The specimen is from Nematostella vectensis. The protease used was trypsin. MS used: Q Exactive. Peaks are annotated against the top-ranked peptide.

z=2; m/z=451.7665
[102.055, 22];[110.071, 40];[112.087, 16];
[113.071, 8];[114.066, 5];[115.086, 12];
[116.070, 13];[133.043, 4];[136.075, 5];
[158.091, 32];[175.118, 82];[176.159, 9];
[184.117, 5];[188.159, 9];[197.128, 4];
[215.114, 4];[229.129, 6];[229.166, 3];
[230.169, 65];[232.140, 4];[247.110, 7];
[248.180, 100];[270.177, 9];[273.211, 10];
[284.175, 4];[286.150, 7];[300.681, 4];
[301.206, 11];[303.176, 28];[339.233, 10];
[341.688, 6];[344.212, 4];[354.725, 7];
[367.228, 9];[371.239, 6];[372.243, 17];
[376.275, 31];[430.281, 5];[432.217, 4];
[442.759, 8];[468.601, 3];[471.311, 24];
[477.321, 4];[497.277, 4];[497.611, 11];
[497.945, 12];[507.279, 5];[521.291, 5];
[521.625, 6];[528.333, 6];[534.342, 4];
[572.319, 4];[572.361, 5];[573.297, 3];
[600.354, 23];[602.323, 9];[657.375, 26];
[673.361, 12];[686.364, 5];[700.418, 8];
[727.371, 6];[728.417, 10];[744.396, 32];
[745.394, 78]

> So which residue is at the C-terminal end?
It is arginine (R).

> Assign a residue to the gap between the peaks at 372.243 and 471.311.
Peak-to-peak difference 99.068; matches valine (V), residue mass 99.068.

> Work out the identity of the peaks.
y1 at 175.118; y3 at 303.176; y4 at 432.217; y6 at 602.323; b1 at 301.206; b2 at 372.243; b3 at 471.311; b4 at 600.354; b5 at 657.375; b6 at 728.417; y1-NH3 at 158.091; y2-NH3 at 229.129; y3-NH3 at 286.150; a1 at 273.211; a4 at 572.361; a6 at 700.418; prec-H2O²⁺ at 442.759; imm(E) at 102.055; imm(R-NH3) at 112.087; intact tag at 230.169

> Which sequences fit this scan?
[+229.1629]-AAVEGAR (confident)

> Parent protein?
MAM domain-containing protein (NEMVEDRAFT_v1g223207, A7T708), residues 36 to 42.

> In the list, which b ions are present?
b1, b2, b3, b4, b5 and b6.

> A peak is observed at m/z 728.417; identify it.
At m/z 728.417: b6, corresponding to the first 6 residues (AAVEGA), charge 1+.

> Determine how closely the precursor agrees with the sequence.
Computed m/z 451.7665, giving 0.0 ppm error.